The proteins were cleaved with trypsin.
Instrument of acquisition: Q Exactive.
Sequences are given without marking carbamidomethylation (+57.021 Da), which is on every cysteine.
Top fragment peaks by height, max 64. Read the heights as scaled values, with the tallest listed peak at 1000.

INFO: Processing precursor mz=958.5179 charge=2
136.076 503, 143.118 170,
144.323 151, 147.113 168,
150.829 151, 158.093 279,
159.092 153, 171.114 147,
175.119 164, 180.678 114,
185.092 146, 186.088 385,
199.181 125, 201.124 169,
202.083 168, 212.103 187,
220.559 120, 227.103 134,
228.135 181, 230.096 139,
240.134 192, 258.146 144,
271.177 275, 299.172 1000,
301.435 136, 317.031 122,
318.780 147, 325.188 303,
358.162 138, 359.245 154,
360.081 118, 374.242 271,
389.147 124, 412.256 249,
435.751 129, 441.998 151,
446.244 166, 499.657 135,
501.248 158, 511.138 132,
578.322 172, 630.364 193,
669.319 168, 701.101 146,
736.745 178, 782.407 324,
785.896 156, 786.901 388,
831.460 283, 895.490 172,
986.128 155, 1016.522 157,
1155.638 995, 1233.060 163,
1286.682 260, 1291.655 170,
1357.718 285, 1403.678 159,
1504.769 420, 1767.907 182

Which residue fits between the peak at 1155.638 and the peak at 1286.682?
The separation is 131.044, consistent with methionine (M) at residue mass 131.040.

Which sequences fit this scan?
NALLFAMPNISQEIINK
Chance of being right: 0.99

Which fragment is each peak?
147.113 -> y1+, 374.242 -> y3+, 831.460 -> y7+, 1155.638 -> y10+, 578.322 -> y10++, 1286.682 -> y11+, 1357.718 -> y12+, 186.088 -> b2+, 299.172 -> b3+, 412.256 -> b4+, 630.364 -> b6+, 158.093 -> a2+, 271.177 -> a3+, 325.188 -> int PNI, 669.319 -> int PNISQE